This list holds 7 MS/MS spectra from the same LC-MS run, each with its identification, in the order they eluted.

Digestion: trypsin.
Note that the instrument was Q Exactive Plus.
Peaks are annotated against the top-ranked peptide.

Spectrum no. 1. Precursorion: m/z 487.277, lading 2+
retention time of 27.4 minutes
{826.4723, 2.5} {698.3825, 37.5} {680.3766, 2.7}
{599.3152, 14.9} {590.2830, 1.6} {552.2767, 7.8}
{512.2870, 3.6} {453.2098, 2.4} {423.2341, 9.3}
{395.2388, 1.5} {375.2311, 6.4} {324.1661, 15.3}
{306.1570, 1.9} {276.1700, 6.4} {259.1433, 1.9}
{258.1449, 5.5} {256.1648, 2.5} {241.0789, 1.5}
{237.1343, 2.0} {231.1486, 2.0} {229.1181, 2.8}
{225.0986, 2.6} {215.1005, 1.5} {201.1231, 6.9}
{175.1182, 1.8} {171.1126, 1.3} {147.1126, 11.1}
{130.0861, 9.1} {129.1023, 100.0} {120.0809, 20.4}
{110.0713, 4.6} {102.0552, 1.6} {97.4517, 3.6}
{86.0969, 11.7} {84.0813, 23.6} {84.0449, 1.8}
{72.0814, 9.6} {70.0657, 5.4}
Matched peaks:
147.11  y1+ +K
512.29  y4+ +HVE
599.32  y5+ +S
698.38  y6+ +V
826.47  y7+ +K
276.17  b2+ +FK
129.10  y1-H2O+
130.09  y1-NH3+
258.14  y2-H2O+
259.14  b2-NH3+
306.16  int. VSH-H2O
324.17  int. VSH
423.23  int. VSHV
453.21  int. SHVE
72.08  immonium V
84.04  immonium E-H2O
84.08  immonium K-NH3
102.06  immonium E
110.07  immonium H
120.08  immonium F
Matches:
#1 FKVSHVEK, 0.99
Monoisotopic mass: 972.5393 Da; Intensity explained: 81%; Cleavages seen: 5 of 7; Neutral mass: 972.539 Da; Stretches of unproven order: H5-E7

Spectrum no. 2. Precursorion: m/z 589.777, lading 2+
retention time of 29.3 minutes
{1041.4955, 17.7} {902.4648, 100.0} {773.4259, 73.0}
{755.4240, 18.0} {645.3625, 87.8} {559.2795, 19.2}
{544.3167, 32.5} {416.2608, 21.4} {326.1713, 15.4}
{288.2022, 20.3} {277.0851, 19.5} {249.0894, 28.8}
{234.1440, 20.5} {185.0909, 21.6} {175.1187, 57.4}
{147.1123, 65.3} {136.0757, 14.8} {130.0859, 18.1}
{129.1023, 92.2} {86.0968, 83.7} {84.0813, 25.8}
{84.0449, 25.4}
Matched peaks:
175.12  y1+ +R
288.20  y2+ +I
416.26  y3+ +Q
544.32  y4+ +Q
645.36  y5+ +T
773.43  y6+ +Q
902.46  y7+ +E
277.09  b2+ +M[Oxidation]E
249.09  a2+
84.04  immonium E-H2O
86.10  immonium L/I
Matches:
#1 M[Oxidation]EEQTQQIR, 0.99
Monoisotopic mass: 1177.5397 Da; Intensity explained: 63%; Cleavages seen: 7 of 8; Neutral mass: 1177.539 Da; Stretches of unproven order: M1-E2

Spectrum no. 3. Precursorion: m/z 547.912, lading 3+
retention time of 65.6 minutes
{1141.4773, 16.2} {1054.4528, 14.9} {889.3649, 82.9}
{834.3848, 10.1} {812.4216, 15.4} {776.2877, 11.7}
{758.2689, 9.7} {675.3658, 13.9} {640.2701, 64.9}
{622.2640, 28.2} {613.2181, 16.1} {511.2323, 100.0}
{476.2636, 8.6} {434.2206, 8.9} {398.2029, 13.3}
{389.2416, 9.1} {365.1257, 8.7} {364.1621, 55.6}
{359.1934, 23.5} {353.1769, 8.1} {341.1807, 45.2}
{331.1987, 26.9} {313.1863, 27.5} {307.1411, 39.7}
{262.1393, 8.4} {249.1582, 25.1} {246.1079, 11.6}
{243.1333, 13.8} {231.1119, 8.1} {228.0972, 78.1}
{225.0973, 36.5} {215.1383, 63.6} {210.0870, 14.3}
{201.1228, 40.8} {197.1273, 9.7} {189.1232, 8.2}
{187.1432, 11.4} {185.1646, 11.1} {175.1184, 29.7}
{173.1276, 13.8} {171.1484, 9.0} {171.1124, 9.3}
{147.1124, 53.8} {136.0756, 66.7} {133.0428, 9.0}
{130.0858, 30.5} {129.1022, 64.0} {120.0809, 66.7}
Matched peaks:
147.11  y1+ +K
307.14  y2+ +C[Carbamidomethyl]
364.16  y3+ +G
511.23  y4+ +F
640.27  y5+ +E
1054.45  y9+
1141.48  y10+ +S
889.36  b8+
129.10  y1-H2O+
130.09  y1-NH3+
622.26  y5-H2O+
249.16  a2+
215.14  int. IE-CO
225.10  int. SH
243.13  int. IE
365.13  int. FGC[Carbamidomethyl]
120.08  immonium F
133.04  immonium C(cam)
136.08  immonium Y
Matches:
#1 IYSHSGEDIEFGC[Carbamidomethyl]K, 0.99
Monoisotopic mass: 1640.7141 Da; Intensity explained: 62%; Cleavages seen: 8 of 13; Neutral mass: 1640.714 Da; Stretches of unproven order: I1-H4, G6-D8

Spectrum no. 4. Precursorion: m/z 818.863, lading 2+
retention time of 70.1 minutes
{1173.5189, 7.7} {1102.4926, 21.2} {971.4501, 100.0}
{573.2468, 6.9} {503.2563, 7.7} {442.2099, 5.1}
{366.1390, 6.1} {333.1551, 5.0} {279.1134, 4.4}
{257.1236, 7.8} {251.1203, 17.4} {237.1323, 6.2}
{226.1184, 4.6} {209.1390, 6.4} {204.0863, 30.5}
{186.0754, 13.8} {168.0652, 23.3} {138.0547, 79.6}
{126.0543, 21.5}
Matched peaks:
503.26  y5+
971.45  y9+
1102.49  y10+ +M
1173.52  y11+ +A
279.11  b2+ +MF
251.12  a2+
226.12  int. PQ
257.12  int. GQA
333.16  int. FGQ
Matches:
#1 MFGQAMPQENPGSSR, 0.90
Monoisotopic mass: 1635.7134 Da; Intensity explained: 47%; Cleavages seen: 5 of 14; Species: Plasmodium berghei; Neutral mass: 1635.711 Da; Stretches of unproven order: M1-F2, G3-Q4, P7-N10, P11-R15

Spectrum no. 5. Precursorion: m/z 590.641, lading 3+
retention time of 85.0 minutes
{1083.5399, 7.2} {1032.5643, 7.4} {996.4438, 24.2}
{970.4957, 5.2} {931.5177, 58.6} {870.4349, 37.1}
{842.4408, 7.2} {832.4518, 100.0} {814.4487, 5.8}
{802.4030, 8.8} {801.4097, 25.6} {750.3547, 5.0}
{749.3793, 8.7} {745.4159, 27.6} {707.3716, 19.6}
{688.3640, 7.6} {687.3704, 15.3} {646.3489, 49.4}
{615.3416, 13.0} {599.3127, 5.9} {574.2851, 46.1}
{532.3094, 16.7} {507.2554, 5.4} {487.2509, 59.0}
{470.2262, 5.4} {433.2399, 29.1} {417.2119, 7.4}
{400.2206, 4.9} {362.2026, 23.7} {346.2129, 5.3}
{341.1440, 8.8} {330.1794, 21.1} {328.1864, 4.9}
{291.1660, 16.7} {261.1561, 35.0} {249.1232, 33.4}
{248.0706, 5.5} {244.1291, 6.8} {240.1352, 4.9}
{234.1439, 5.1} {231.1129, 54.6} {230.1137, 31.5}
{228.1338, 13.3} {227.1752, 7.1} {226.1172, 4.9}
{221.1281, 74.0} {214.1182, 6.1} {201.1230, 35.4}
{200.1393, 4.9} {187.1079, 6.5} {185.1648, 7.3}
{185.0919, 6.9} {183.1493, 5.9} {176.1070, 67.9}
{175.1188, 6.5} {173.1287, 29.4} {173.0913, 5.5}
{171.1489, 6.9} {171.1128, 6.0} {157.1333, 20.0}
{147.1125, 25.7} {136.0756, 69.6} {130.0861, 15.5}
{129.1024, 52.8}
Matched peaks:
147.11  y1+ +K
261.16  y2+ +N
487.25  y4+ +PE
244.13  y4++
574.29  y5+ +S
687.37  y6+ +L
801.41  y7+ +N
707.37  b7+
870.43  b8+ +Y
1083.54  b10+ +VN
129.10  y1-H2O+
130.09  y1-NH3+
470.23  y4-NH3+
842.44  a8+
341.14  int. PEN
136.08  immonium Y
Matches:
#1 KVTFSSGYVNLSPENK, 0.99
Monoisotopic mass: 1768.8996 Da; Intensity explained: 32%; Cleavages seen: 8 of 15; Neutral mass: 1768.901 Da; Stretches of unproven order: K1-G7, P13-E14

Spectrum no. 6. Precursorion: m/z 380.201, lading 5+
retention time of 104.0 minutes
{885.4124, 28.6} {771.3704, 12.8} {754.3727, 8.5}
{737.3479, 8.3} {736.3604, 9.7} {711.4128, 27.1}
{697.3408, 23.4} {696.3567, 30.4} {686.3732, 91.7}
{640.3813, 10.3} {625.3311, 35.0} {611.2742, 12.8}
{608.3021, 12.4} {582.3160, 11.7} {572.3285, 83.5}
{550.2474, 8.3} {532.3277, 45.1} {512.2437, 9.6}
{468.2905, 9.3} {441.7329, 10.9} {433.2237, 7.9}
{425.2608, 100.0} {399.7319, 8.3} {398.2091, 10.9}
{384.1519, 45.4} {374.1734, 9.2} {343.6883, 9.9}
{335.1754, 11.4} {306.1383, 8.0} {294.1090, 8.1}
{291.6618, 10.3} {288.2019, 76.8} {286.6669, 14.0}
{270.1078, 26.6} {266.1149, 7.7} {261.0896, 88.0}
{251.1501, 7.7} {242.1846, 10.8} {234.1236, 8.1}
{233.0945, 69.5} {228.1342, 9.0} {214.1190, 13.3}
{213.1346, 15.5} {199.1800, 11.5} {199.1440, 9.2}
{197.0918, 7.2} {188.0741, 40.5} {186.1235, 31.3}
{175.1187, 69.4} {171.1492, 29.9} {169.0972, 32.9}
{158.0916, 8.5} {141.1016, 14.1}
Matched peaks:
175.12  y1+ +R
288.20  y2+ +L
425.26  y3+ +H
213.13  y3++
572.33  y4+ +F
286.67  y4++
686.37  y5+ +N
343.69  y5++
261.09  b2+ +ME
374.17  b3+ +L
771.37  b7+
885.41  b8+ +N
158.09  y1-NH3+
335.18  y5-NH3++
441.73  y7-NH3++
233.09  a2+
186.12  int. NV-CO
214.12  int. NV
228.13  int. NL
242.18  int. LK
251.15  int. HL
270.11  int. PGD
384.15  int. PGDN
611.27  int. PGDNLN
Matches:
#1 MELKPGDNLNVNFHLR, 0.99
Monoisotopic mass: 1895.9676 Da; Intensity explained: 65%; Cleavages seen: 9 of 15; Neutral mass: 1895.969 Da; Stretches of unproven order: M1-E2, K4-D7, L9-V11

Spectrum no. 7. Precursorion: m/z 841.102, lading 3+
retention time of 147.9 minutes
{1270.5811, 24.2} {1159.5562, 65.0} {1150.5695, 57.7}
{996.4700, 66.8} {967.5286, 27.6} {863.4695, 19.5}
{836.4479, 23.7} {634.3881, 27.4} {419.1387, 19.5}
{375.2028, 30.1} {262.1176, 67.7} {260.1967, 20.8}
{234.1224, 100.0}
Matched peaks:
260.20  y2+ +LK
634.39  y5+ +NFL
836.45  y7+ +SD
996.47  y8+ +C[Carbamidomethyl]
1159.56  y9+ +Y
262.12  b2+ +NF
375.20  b3+ +I
967.53  b8+
1270.58  y10-NH3+
234.12  a2+
Matches:
#1 NFIIQHTIGPIQYC[Carbamidomethyl]SDNFLLK, 0.90
Monoisotopic mass: 2520.2835 Da; Intensity explained: 82%; Cleavages seen: 8 of 20; Species: Plasmodium berghei; Neutral mass: 2520.284 Da; Stretches of unproven order: N1-F2, I4-I8, G9-Q12, S15-D16, N17-L19, L20-K21